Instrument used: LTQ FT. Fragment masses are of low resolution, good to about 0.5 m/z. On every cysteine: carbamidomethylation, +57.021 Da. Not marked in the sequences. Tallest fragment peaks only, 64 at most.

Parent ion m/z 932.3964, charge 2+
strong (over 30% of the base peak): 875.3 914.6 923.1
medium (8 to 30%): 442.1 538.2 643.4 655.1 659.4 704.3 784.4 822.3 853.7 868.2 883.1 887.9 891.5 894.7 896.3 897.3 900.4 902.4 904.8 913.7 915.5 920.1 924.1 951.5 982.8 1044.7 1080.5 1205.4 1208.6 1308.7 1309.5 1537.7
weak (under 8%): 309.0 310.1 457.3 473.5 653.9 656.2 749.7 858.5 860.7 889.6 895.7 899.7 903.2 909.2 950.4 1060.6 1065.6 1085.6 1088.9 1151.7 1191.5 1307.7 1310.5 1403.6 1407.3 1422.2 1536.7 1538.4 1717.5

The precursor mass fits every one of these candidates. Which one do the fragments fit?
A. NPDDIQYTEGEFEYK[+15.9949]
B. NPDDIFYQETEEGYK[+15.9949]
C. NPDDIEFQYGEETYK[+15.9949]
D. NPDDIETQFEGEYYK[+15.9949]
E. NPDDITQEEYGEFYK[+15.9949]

Choice E (NPDDITQEEYGEFYK[+15.9949]).

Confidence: 99%
Ion assignments: b3-NH3 (310.1), b4 (442.1), y3 (473.5), b5-NH3 (538.2), y5 (659.4), b7 (784.4), y6 (822.3), y14++ (875.3), b8-NH3 (896.3), b8-NH3 isotope (897.3), parent-H2O++ (923.1), y7 (951.5), y8 (1080.5), y9-NH3 (1191.5), y9 (1208.6), y10 (1309.5), y10 isotope (1310.5), y12 (1537.7)